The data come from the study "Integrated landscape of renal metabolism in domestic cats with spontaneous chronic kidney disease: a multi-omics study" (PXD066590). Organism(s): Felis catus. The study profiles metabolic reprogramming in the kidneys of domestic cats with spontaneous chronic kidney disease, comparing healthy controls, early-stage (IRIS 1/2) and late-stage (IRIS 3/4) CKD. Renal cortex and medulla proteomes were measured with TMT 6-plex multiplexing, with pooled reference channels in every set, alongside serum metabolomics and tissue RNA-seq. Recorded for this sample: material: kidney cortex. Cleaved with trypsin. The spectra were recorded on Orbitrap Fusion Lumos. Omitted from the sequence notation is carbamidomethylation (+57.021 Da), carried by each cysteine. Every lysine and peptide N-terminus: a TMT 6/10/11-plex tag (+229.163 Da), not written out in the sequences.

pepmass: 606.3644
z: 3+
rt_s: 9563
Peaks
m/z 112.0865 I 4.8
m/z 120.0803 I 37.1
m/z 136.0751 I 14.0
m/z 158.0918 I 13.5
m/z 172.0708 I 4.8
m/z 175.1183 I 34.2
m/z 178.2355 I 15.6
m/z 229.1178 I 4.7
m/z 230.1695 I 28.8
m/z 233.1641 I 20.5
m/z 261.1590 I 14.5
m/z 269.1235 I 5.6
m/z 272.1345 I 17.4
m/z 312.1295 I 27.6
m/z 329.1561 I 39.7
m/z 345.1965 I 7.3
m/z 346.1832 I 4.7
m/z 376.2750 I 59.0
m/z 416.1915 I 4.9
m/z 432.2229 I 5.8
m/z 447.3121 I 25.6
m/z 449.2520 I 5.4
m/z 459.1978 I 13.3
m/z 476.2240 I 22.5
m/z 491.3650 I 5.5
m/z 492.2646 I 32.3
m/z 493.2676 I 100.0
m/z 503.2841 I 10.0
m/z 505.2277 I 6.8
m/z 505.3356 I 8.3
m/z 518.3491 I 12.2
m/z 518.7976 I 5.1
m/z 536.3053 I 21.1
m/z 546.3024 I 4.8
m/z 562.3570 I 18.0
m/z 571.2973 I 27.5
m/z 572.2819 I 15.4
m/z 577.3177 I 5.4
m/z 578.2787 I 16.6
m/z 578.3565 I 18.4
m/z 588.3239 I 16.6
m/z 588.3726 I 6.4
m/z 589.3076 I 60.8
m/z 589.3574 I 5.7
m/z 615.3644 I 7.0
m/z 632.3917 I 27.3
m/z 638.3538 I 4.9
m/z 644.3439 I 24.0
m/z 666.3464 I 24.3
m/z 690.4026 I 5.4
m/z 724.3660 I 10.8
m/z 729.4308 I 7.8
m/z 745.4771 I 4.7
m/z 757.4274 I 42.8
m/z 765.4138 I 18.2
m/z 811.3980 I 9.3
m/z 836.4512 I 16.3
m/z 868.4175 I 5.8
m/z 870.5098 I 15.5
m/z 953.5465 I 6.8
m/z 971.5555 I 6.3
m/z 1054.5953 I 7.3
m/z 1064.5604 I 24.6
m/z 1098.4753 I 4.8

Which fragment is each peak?
y1 at 376.2750 | y2 at 447.3121 | y3 at 518.3491 | y4 at 632.3917 | y5 at 745.4771 | b1 at 345.1965 | b4 at 644.3439 | b5 at 757.4274 | b6 at 870.5098 | b7 at 971.5555 | y4-NH3 at 615.3644 | b7-H2O at 953.5465 | b8-H2O at 1054.5953 | a5 at 729.4308 | cleaved tag at 230.1695

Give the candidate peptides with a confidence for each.
N(deam)LGELITTLNAAK (high)

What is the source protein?
Triosephosphate isomerase (USP5, A0ABI7XRR2), residues 862 to 874.

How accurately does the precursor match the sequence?
The m/z calculates to 606.3643, so the error is +0.1 ppm.